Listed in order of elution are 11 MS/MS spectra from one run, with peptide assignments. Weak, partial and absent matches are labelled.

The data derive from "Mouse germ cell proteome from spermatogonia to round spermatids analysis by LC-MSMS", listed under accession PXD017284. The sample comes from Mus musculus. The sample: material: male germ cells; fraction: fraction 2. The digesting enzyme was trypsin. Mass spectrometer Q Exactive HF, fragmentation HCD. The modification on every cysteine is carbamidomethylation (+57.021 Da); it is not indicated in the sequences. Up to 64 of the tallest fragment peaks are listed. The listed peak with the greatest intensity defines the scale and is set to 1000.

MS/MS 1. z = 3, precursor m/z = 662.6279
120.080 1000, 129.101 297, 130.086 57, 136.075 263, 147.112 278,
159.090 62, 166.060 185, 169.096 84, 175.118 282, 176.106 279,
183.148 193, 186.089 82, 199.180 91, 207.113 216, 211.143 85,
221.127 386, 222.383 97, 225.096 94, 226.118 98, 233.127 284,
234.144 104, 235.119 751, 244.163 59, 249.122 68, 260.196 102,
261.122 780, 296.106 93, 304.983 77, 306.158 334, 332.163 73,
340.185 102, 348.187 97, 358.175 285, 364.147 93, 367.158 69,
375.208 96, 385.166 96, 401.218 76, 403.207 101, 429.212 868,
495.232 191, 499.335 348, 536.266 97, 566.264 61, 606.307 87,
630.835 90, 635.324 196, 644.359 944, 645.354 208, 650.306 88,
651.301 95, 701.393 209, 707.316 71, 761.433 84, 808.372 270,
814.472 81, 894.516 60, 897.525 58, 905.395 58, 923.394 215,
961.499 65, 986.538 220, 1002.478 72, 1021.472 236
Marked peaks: {"y(1)": 147.112, "y(2)": 234.144, "y(3)": 348.187, "y(5)": 536.266, "y(6)": 650.306, "y(8)": 808.372, "y(9)": 923.394, "b(2)": 249.122, "b(6)": 707.316, "y(1)-18": 129.101, "y(1)-17": 130.086, "y(9)-18": 905.395, "a(2)": 221.127, "imm. F": 120.080}
Possible sequences:
1) FTFSHSPSATN(deam)GTNSTNSK: 90%
Theoretical neutral mass: 1984.8763 Da; Protein's organism: Mus musculus

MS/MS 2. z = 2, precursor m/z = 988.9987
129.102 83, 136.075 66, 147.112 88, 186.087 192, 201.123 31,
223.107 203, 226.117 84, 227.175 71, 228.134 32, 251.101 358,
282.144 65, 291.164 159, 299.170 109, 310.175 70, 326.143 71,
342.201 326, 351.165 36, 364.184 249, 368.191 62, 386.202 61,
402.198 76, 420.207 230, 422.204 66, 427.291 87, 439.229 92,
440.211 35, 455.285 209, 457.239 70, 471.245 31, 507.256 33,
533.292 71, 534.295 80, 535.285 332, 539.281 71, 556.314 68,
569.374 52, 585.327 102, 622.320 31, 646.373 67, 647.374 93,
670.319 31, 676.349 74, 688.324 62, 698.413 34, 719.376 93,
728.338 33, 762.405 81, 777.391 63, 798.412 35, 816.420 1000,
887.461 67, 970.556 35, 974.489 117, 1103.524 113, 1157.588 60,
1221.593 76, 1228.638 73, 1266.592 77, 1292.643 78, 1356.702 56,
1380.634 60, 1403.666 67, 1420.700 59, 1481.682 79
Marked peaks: {"y(1)": 147.112, "y(6)": 676.349, "y(7)": 777.391, "y(11)": 1221.593, "y(12)": 1292.643, "y(13)": 1420.700, "b(2)": 186.087, "b(3)": 299.170, "b(4)": 386.202, "b(5)": 457.239, "y(1)-18": 129.102, "y(12)-64": 1228.638, "y(13)-64": 1356.702, "y(13)-17": 1403.666, "b(3)-17": 282.144, "b(4)-18": 368.191, "b(5)-18": 439.229, "b(5)-17": 440.211, "b(6)-17": 539.281}
Possible sequences:
1) ANLSAVQASM(ox)PLTSEEALK selected as M+1: 98%
Theoretical neutral mass: 1974.9932 Da; Protein's organism: Mus musculus

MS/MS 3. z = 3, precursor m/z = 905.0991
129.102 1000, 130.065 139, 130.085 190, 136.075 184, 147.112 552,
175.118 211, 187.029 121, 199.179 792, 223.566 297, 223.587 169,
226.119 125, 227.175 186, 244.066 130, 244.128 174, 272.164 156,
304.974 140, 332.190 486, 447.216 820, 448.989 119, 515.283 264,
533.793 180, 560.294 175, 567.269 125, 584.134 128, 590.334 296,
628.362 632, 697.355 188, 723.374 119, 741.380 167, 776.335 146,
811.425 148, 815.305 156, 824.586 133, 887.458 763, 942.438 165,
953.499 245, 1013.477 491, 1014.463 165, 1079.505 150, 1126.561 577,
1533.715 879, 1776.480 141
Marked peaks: {"y(1)": 147.112, "y(3)": 332.190, "y(4)": 447.216, "y(5)": 560.294, "y(6)": 697.355, "y(8)": 942.438, "y(9)": 1013.477, "y(10)": 1126.561, "b(2)": 244.128, "b(5)": 515.283, "b(6)": 628.362, "b(8)": 887.458, "y(1)-18": 129.102, "y(1)-17": 130.085, "b(2)-18": 226.119, "int. LI-28": 199.179, "int. LI": 227.175}
Possible sequences:
1) KDSALIQMADGNQSQLAMNHLN(deam)GQK: 99%
Theoretical neutral mass: 2712.2959 Da; Protein's organism: Mus musculus

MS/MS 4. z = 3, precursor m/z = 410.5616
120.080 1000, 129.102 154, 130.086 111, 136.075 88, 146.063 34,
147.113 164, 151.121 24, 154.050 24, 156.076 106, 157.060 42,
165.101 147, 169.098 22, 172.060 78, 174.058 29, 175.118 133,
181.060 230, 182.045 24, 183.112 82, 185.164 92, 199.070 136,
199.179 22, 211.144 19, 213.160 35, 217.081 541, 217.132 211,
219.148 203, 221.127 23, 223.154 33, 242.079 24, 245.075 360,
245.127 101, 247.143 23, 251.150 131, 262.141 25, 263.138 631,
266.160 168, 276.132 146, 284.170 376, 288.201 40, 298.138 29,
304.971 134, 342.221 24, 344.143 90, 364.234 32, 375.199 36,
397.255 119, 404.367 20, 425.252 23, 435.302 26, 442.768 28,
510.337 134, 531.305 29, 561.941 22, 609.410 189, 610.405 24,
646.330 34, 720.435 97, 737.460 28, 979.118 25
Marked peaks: {"y(1)": 147.113, "y(2)": 284.170, "y(3)": 397.255, "y(4)": 510.337, "y(5)": 609.410, "y(6)": 737.460, "y(7)(2+)": 442.768, "b(2)": 245.075, "b(3)": 344.143, "y(1)-18": 129.102, "y(1)-17": 130.086, "y(2)-18": 266.160, "y(6)-17": 720.435, "a(2)": 217.081, "int. VL-28": 185.164, "int. VL": 213.160, "int. VF-28": 219.148, "int. LH-28": 223.154, "int. VF": 247.143, "int. LH": 251.150, "int. FQ": 276.132, "int. LLH": 364.234, "int. VFQ": 375.199, "imm. F": 120.080}
Possible sequences:
1) DEVFQVLLHK selected as M+2: 99%
Theoretical neutral mass: 1226.6659 Da; Protein's organism: Mus musculus

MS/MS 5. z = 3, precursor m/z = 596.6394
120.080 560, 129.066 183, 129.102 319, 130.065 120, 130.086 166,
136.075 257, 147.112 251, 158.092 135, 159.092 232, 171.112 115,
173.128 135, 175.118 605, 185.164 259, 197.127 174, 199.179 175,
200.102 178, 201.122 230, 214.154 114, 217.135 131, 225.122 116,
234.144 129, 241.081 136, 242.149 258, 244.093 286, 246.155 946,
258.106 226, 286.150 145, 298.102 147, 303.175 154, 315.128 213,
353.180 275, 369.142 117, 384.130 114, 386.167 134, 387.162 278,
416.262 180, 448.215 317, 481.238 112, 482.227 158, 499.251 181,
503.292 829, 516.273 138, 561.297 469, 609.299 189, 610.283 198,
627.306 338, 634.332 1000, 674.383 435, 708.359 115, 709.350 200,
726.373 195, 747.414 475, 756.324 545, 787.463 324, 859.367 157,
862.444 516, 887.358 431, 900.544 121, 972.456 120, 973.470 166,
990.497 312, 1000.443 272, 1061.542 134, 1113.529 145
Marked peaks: {"y(1)": 175.118, "y(2)": 303.175, "y(3)": 416.262, "y(4)": 503.292, "y(5)": 634.332, "y(6)": 747.414, "y(7)": 862.444, "y(8)": 990.497, "y(9)": 1061.542, "y(12)(2+)": 709.350, "b(2)": 242.149, "b(4)": 499.251, "b(5)": 627.306, "b(6)": 726.373, "y(1)-17": 158.092, "y(2)-17": 286.150, "y(8)-17": 973.470, "b(2)-17": 225.122, "b(3)-17": 353.180, "b(4)-18": 481.238, "b(4)-17": 482.227, "b(5)-18": 609.299, "b(5)-17": 610.283, "b(6)-18": 708.359, "a(2)": 214.154, "int. VA": 171.112, "int. SL-28": 173.128, "int. AQ": 200.102, "int. SL": 201.122, "int. QD": 244.093, "int. QE": 258.106, "int. AQD": 315.128, "int. QEQ": 386.167}
Possible sequences:
1) QLQEQVAQDLMSLQR selected as M+1: 99%
Theoretical neutral mass: 1785.9043 Da; Protein's organism: Mus musculus

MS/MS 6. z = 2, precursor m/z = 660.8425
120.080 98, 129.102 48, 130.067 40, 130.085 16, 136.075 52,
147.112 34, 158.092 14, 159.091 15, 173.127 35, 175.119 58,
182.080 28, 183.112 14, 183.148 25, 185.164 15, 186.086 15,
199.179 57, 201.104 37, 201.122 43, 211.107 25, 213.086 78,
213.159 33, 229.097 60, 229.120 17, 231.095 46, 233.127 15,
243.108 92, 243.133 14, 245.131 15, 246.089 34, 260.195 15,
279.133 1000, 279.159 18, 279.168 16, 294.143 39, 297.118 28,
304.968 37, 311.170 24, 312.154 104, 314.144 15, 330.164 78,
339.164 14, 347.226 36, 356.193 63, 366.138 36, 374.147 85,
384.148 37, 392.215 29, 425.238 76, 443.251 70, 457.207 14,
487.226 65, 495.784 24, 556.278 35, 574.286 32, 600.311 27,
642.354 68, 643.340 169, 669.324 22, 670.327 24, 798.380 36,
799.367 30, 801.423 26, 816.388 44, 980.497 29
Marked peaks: {"y(1)": 182.080, "y(2)": 279.133, "y(3)": 392.215, "b(2)": 231.095, "b(3)": 330.164, "b(4)": 443.251, "b(5)": 574.286, "b(7)": 816.388, "b(2)-18": 213.086, "b(3)-18": 312.154, "b(4)-18": 425.238, "b(5)-18": 556.278, "b(7)-18": 798.380, "b(7)-17": 799.367, "int. TV-28": 173.127, "int. TV-18": 183.112, "int. VI-28": 185.164, "int. TV": 201.122, "int. VI": 213.159, "int. NQ": 243.108, "int. IM": 245.131, "int. MN": 246.089, "int. NQI": 356.193, "int. MNQ": 374.147, "imm. Y": 136.075}
Possible sequences:
1) ETVIMNQILPY: 99%
Theoretical neutral mass: 1319.6795 Da; Protein's organism: Mus musculus; Cleavage: one end was not made by the enzyme

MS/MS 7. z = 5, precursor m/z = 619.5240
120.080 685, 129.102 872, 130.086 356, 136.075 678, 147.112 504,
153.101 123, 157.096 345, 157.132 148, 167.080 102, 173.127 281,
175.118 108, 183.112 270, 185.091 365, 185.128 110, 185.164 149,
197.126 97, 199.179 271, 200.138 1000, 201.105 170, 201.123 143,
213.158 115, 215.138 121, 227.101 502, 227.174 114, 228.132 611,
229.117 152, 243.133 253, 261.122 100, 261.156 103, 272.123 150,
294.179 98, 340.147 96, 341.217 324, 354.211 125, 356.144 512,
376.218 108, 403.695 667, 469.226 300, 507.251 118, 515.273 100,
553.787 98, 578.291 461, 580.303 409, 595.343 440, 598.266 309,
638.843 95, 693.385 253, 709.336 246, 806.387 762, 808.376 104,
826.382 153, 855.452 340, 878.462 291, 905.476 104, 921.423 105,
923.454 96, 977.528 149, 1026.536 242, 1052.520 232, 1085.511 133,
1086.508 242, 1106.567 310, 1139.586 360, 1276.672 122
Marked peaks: {"y(1)": 147.112, "y(3)": 376.218, "y(4)": 507.251, "y(5)": 578.291, "y(6)": 709.336, "y(7)": 806.387, "y(7)(2+)": 403.695, "y(8)": 921.423, "b(4)": 354.211, "b(6)": 580.303, "b(7)": 693.385, "b(9)": 878.462, "b(10)": 977.528, "b(11)": 1106.567, "b(11)(2+)": 553.787, "b(13)": 1276.672, "b(13)(2+)": 638.843, "y(1)-18": 129.102, "y(1)-17": 130.086, "int. PEE": 356.144, "int. PEEL": 469.226, "int. PEELE": 598.266}
Possible sequences:
1) KGPAPELQGVEVALAPEELELDPMAMTQK selected as M+2: 90%
Theoretical neutral mass: 3090.5617 Da; Protein's organism: Mus musculus

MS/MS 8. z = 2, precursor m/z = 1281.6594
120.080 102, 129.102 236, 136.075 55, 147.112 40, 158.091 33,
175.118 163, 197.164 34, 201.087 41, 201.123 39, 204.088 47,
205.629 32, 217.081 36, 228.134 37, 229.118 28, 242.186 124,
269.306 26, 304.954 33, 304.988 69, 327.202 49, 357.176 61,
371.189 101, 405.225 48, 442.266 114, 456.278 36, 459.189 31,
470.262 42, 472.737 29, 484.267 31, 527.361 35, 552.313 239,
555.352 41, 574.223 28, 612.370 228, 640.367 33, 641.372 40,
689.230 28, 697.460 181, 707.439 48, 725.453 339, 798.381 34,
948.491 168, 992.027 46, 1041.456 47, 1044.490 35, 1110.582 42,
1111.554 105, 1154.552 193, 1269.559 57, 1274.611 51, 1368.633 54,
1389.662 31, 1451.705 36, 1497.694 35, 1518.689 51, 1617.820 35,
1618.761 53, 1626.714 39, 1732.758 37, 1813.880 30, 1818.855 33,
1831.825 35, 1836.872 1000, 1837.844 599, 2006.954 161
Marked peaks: {"y(1)": 175.118, "y(4)": 552.313, "y(6)": 798.381, "y(8)": 1041.456, "y(9)": 1154.552, "y(10)": 1269.559, "y(11)": 1368.633, "y(12)": 1497.694, "y(13)": 1626.714, "y(15)": 1836.872, "y(17)": 2006.954, "b(2)": 242.186, "b(4)": 442.266, "b(5)": 555.352, "b(6)": 612.370, "b(7)": 725.453, "y(1)-17": 158.091, "y(15)-18": 1818.855, "b(7)-18": 707.439, "a(7)": 697.460, "int. AE": 201.087, "int. EV-28": 201.123, "int. LN": 228.134, "int. EV": 229.118, "int. LNE": 357.176, "int. AELG": 371.189, "imm. Y": 136.075}
Possible sequences:
1) LKAELGIPLEEVDLNEMDYLTR selected as M+1: 99%
Theoretical neutral mass: 2560.3095 Da; Protein's organism: Mus musculus

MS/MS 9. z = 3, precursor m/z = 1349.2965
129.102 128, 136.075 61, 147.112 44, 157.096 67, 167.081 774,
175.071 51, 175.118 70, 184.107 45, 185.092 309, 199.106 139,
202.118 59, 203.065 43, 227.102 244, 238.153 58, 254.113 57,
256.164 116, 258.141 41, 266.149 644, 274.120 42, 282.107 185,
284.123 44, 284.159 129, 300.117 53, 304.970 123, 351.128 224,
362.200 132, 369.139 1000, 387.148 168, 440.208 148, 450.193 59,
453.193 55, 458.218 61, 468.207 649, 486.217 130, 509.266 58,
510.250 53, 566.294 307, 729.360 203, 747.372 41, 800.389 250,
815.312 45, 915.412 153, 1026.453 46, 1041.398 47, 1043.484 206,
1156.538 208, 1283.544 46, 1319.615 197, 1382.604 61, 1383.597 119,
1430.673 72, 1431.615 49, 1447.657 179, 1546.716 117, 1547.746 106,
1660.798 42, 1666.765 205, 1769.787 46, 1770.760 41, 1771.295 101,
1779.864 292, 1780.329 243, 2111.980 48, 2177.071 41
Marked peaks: {"y(1)": 147.112, "y(3)": 362.200, "y(4)": 509.266, "y(5)": 566.294, "y(6)": 729.360, "y(7)": 800.389, "y(8)": 915.412, "y(8)(2+)": 458.218, "y(9)": 1043.484, "y(10)": 1156.538, "y(11)": 1319.615, "y(12)": 1447.657, "y(13)": 1546.716, "b(2)": 203.065, "b(3)": 300.117, "b(4)": 387.148, "b(5)": 486.217, "y(1)-18": 129.102, "y(2)-17": 258.141, "y(9)-17": 1026.453, "y(12)-17": 1430.673, "b(3)-18": 282.107, "b(4)-18": 369.139, "b(5)-18": 468.207, "a(2)": 175.071, "int. SP-28": 157.096, "int. SP-18": 167.081, "int. SP": 185.092, "int. PE-28": 199.106, "int. PE": 227.102, "int. PSV-18": 266.149, "int. PEG": 284.123, "int. PSV": 284.159, "int. PEPE": 453.193, "int. PSVPE": 510.250, "imm. Y": 136.075}
Possible sequences:
1) DSPSVPEPEGSQSNDELVKQEMLVQYLQDAYGFSQK selected as M+3: 60%
2) DSPSVPEPEGSQSNDELVKQEMLVQ(deam)YLQDAYGFSQK selected as M+2: 10%
3) DSPSVPEPEGSQSN(deam)DELVKQEMLVQYLQDAYGFSQK selected as M+2: 5%
4) DSPSVPEPEGSQSNDELVKQ(deam)EMLVQYLQDAYGFSQK selected as M+2: 5%
The 1 Da shift has two readings: isotope or deamidation.
Protein's organism: Mus musculus

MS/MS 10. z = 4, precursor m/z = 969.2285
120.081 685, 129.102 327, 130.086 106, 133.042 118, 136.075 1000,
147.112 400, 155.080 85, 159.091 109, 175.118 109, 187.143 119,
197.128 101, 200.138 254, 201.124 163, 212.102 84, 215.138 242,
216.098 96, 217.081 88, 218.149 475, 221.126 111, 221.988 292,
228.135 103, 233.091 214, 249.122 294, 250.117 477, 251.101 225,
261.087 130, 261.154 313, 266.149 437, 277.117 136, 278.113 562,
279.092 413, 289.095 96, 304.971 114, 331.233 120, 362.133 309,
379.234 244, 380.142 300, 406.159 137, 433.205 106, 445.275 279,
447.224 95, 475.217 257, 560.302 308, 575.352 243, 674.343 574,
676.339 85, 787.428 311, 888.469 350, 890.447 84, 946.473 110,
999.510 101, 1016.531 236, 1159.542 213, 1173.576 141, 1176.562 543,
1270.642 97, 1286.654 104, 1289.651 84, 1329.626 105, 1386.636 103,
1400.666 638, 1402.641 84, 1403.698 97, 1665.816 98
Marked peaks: {"y(1)": 147.112, "y(2)": 218.149, "y(3)": 331.233, "y(4)": 445.275, "y(5)": 560.302, "y(6)": 674.343, "y(7)": 787.428, "y(8)": 888.469, "y(9)": 1016.531, "y(10)": 1176.562, "y(11)": 1289.651, "y(12)": 1403.698, "b(2)": 279.092, "b(3)": 380.142, "b(12)": 1329.626, "b(13)": 1400.666, "b(16)": 1665.816, "y(1)-18": 129.102, "y(1)-17": 130.086, "y(2)-18": 200.138, "y(2)-17": 201.124, "y(9)-17": 999.510, "y(10)-17": 1159.542, "b(2)-18": 261.087, "b(3)-18": 362.133, "b(4)-18": 475.217, "a(2)": 251.101, "int. TI-28": 187.143, "int. TI-18": 197.128, "int. TI": 215.138, "int. DT": 217.081, "int. TF-28": 221.126, "int. NL": 228.135, "int. TF": 249.122, "int. APP": 266.149, "int. FE": 277.117, "int. CQ": 289.095, "int. PPAI": 379.234, "int. FEE": 406.159, "imm. F": 120.081, "imm. C(cam)": 133.042, "imm. Y": 136.075}
Possible sequences:
1) YDTILVEVSGHDAPPAILTFEEANLCQTLNN(deam)NIAK selected as M+2: 80%
2) YDTILVEVSGHDAPPAILTFEEANLCQTLNNN(deam)IAK selected as M+2: 5%
Protein's organism: Mus musculus

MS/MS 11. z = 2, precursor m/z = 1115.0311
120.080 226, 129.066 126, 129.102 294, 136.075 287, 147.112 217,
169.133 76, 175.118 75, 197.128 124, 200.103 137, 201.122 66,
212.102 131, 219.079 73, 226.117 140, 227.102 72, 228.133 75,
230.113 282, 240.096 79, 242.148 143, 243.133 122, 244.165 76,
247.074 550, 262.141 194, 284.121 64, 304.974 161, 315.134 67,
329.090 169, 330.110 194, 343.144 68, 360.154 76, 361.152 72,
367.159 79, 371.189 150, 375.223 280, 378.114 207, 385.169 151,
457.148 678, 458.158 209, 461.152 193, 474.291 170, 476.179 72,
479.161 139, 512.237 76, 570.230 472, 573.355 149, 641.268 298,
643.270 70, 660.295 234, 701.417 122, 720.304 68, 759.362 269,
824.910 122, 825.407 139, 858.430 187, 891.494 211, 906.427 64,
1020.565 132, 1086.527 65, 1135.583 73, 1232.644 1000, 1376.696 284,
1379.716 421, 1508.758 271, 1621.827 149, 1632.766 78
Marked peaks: {"y(1)": 147.112, "y(2)": 262.141, "y(3)": 375.223, "y(4)": 474.291, "y(5)": 573.355, "y(6)": 701.417, "y(9)": 1020.565, "y(11)": 1232.644, "y(12)": 1379.716, "y(13)": 1508.758, "b(2)": 247.074, "b(3)": 378.114, "b(4)": 479.161, "b(6)": 720.304, "y(1)-18": 129.102, "b(4)-18": 461.152, "a(2)": 219.079, "int. PDA": 284.121, "int. MTQ-18": 343.144, "int. FPD": 360.154, "int. MTQ": 361.152, "int. QLE": 371.189, "int. PDAT": 385.169, "int. DMTQ": 476.179, "int. PDATFQ": 660.295, "imm. F": 120.080}
Possible sequences:
1) MDMTQLEFPDATFQVVLDK selected as M+1: 99%
Theoretical neutral mass: 2227.0541 Da; Protein's organism: Mus musculus